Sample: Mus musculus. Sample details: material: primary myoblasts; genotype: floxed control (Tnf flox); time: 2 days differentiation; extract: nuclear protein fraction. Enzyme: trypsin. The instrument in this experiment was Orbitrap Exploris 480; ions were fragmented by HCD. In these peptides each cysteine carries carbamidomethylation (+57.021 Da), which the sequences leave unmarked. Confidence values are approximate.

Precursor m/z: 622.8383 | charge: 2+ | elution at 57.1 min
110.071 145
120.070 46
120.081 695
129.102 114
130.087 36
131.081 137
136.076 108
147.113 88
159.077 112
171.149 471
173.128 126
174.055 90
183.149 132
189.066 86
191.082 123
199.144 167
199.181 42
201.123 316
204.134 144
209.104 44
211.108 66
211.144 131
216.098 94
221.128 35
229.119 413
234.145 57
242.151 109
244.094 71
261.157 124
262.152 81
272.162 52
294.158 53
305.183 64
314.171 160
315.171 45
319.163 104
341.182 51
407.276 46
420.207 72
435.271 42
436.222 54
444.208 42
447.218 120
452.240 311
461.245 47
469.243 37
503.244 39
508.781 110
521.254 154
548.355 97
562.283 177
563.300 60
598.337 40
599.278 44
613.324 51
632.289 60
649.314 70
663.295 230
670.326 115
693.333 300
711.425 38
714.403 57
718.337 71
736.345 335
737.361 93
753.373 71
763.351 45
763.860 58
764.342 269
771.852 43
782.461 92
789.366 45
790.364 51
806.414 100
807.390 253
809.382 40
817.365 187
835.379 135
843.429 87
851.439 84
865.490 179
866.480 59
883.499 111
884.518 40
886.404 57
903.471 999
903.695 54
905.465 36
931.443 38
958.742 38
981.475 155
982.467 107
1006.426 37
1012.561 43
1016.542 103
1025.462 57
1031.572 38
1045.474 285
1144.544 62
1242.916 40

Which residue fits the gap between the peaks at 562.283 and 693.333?
With a residue mass of 131.040, methionine (M) matches the gap of 131.050.

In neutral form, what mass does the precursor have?
1243.662 Da, i.e. (m/z − 1.00728) × 2.

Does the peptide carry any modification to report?
No modification to report.

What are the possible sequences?
EVLPLMTAAGSR
ID confidence: 99%

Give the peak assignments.
y2 262.152 | y5 461.245 | y6 562.283 | y7 693.333 | y8 806.414 | y9 903.471 | y9^2+ 452.240 | y10 1016.542 | y10^2+ 508.781 | b2 229.119 | b2-18 211.108 | a2 201.123 | int. AGS 216.098
Likely also present: LLAHLYATFATTDADGGK (3+, m/z 622.32): y1 147.113 | y2 204.134 | y3 261.157 | b4 435.271 | y5 447.218 | b5 548.355 | y7 663.295 | y8 764.342 | y9 835.379 | b8 883.499